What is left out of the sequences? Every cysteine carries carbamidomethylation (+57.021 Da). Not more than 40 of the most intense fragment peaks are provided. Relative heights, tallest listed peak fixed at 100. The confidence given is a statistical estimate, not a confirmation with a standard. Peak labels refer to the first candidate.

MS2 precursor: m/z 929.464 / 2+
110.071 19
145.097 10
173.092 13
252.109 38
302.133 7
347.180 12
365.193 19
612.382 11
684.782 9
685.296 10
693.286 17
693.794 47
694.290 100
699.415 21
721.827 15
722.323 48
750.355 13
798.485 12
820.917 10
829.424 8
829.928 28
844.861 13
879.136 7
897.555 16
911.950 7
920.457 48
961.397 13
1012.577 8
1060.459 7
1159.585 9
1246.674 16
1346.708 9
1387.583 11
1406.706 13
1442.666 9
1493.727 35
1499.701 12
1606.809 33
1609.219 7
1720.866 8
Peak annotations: H immonium (110.071), b2 (252.109), b3-H2O (347.180), b3 (365.193), y6 (612.382), y7 (699.415), b13(2+) (721.827), y8 (798.485), y9 (897.555), prec-H2O(2+) (920.457), b8 (961.397), y10 (1012.577), b9 (1060.459), y12 (1246.674), y13 (1406.706), b13 (1442.666), y14 (1493.727), y15 (1606.809), y16 (1720.866)
Leading candidate: HNLSCSFDVVSPVAGLR (confidence 99%)
Elemental formula: C80H128N24O25S
Theoretical neutral mass: 1856.9203 Da
Explained intensity: 47%
Bond coverage: 11 of 16
Measured neutral mass: 1856.913 Da

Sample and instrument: The sample: run type: standard. Fragmentation was done with HCD. Origin: chemical peptide synthesis.